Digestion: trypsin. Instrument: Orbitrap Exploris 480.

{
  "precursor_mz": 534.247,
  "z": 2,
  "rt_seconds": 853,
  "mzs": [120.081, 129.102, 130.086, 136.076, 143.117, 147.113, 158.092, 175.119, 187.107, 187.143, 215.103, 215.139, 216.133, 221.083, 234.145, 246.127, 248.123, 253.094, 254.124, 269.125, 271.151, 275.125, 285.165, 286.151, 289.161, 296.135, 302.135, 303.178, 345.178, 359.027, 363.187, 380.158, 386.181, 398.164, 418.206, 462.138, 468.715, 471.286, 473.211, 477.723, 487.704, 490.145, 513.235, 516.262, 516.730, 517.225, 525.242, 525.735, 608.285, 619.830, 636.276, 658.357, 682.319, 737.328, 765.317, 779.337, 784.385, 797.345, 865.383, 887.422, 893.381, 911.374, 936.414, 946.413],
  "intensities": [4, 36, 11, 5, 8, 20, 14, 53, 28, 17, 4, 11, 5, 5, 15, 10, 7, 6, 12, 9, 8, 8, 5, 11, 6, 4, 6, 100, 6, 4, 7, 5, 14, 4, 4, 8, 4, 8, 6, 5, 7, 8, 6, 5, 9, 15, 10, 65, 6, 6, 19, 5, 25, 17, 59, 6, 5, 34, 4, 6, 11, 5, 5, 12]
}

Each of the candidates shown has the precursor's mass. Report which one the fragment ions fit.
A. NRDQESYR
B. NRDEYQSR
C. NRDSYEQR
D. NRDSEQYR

Pick C, NRDSYEQR.

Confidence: confident, 99%
What each peak is: 136.076 imm. Y; 158.092 y1-17; 175.119 y1; 254.124 b2-17; 271.151 b2; 286.151 y2-17; 303.178 y2; 386.181 b3; 468.715 y7-17^2; 473.211 b4; 525.242 prec-18^2; 525.735 prec-17^2; 636.276 b5; 682.319 y5; 737.328 a6; 765.317 b6; 779.337 y6-18; 797.345 y6; 865.383 a7; 893.381 b7; 936.414 y7-17